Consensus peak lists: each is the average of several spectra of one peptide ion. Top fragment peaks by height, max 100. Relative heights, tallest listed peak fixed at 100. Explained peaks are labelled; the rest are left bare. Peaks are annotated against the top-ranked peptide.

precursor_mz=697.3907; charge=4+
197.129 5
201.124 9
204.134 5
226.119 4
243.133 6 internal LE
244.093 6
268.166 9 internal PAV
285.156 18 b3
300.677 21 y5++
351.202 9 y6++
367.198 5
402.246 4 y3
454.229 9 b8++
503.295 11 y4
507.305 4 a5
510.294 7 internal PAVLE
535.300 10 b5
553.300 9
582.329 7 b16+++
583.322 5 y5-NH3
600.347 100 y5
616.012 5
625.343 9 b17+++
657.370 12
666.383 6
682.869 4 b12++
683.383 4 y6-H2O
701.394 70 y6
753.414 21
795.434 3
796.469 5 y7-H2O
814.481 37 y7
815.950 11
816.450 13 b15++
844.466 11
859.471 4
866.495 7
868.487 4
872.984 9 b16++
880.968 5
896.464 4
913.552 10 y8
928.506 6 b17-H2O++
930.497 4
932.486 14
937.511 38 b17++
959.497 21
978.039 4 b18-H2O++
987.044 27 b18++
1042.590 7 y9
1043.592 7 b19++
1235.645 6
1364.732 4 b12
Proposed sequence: GVQLHN[+0.9840]EKDLTKPAVLEVITPTQVR
Estimated probability: 99%
PTMs: deamidation on N6
Elemental formula: C123H208N34O39
Bonds covered: 12 of 24
Residues whose order the peaks leave open: G1-Q3, L4-H5, N6-K8, D9-K12, P13-V15, Q23-R25

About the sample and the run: Species of origin: Escherichia coli. Fragmentation used: HCD.